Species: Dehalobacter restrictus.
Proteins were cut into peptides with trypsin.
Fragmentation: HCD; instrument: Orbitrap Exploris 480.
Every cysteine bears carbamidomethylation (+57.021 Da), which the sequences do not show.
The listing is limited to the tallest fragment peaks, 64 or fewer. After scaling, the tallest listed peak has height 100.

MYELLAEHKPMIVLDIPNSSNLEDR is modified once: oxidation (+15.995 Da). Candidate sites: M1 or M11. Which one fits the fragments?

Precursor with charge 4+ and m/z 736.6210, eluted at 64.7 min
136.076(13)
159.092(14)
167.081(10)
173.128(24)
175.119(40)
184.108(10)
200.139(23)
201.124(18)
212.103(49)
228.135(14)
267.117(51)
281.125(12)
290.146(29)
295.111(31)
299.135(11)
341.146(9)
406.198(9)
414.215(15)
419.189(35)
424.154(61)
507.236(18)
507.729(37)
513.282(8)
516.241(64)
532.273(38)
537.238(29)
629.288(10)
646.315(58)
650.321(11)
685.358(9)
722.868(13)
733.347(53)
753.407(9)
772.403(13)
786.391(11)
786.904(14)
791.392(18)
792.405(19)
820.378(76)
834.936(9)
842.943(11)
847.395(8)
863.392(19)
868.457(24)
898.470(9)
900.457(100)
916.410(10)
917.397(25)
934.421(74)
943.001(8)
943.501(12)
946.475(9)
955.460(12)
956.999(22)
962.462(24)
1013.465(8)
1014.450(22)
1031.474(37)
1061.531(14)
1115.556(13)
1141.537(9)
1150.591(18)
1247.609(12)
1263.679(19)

The residue carrying it is M11: MYELLAEHKPM[Oxidation]IVLDIPNSSNLEDR. Ion(s) b2 at 295.111, b3 at 424.154 and b4 at 537.238: match for M11, no match for M1.

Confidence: 0.99
Peak annotations: {"175.12": "y1", "290.15": "y2", "419.19": "y3", "532.27": "y4", "646.32": "y5", "733.35": "y6", "820.38": "y7", "934.42": "y8", "1031.47": "y9", "516.24": "y9++", "295.11": "b2", "424.15": "b3", "537.24": "b4", "650.32": "b5", "1115.56": "b9", "842.94": "b14++", "900.46": "b15++", "957.00": "b16++", "629.29": "y5-NH3", "916.41": "y8-H2O", "917.40": "y8-NH3", "1013.47": "y9-H2O", "1014.45": "y9-NH3", "507.24": "y9-H2O++", "507.73": "y9-NH3++", "267.12": "a2", "184.11": "int PN-CO", "200.14": "int NL-CO", "212.10": "int PN", "228.14": "int NL", "281.13": "int PNS-H2O", "299.14": "int PNS", "406.20": "int YEL", "685.36": "int PM[Oxidation]IVLD", "136.08": "Imm-Y"}